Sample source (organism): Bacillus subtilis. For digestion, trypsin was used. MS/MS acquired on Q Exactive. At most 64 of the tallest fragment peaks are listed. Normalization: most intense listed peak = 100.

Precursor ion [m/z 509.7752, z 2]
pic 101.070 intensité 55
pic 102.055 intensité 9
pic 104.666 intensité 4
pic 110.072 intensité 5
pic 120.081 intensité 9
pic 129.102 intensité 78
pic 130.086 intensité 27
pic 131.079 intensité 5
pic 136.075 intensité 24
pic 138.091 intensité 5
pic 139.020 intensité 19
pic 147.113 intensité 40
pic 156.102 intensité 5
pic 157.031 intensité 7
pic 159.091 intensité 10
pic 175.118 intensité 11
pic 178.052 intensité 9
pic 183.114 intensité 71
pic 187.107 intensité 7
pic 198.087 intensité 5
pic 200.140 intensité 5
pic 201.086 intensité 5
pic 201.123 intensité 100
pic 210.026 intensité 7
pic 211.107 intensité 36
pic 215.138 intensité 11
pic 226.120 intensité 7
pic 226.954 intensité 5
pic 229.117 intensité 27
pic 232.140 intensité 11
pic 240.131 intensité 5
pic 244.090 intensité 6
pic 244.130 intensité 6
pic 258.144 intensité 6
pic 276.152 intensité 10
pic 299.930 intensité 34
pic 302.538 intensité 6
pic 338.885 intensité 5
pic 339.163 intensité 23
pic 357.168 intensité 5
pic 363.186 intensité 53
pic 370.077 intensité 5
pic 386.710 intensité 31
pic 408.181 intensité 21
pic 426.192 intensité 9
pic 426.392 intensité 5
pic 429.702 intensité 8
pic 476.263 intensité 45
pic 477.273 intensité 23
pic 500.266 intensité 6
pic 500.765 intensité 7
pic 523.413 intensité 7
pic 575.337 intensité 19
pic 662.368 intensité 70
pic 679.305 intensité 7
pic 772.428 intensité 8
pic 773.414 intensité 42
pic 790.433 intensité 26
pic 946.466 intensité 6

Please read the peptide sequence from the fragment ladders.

With a charge of 2+, the precursor at m/z 509.7752 amounts to 1017.536 Da as a neutral molecule.

From a start of water plus a proton (19.018), the y ions read from the C-terminal end:
y1 147.113: +128.095 = K
y2 276.152: +129.039 = E
y3 363.186: +87.034 = S
y4 476.263: +113.077 = L/I
y5 575.337: +99.074 = V
y6 662.368: +87.031 = S
y7 790.433: +128.065 = Q
From the end of the y ladder to the whole peptide (MH+): 228.11 = possibly D + L/I, or E + V, or M + P

b series, N-terminal end first, starting from the mass of a proton (1.007):
b2 229.117: +228.110 = possibly D + L/I, or E + V, or M + P
b3 357.168: +128.051 = Q

From these steps alone: {228.110}QSVLSEK. Each L may be isoleucine.

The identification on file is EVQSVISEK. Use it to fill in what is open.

The gap of 228.110 is EV, calculated 228.111.
Peptide mass: 1017.534 Da (calculated).

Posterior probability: 0.99
Fragment assignments: 101.070 = imm Q; 102.055 = a1; 129.102 = y1-H2O; 130.086 = y1-NH3; 147.113 = y1; 187.107 = SV internal; 201.123 = a2; 211.107 = b2-H2O; 229.117 = b2; 258.144 = y2-H2O; 276.152 = y2; 339.163 = b3-H2O; 357.168 = b3; 363.186 = y3; 386.710 = y7-H2O++; 426.192 = b4-H2O; 476.263 = y4; 500.765 = prec-H2O++; 575.337 = y5; 662.368 = y6; 772.428 = y7-H2O; 773.414 = y7-NH3; 790.433 = y7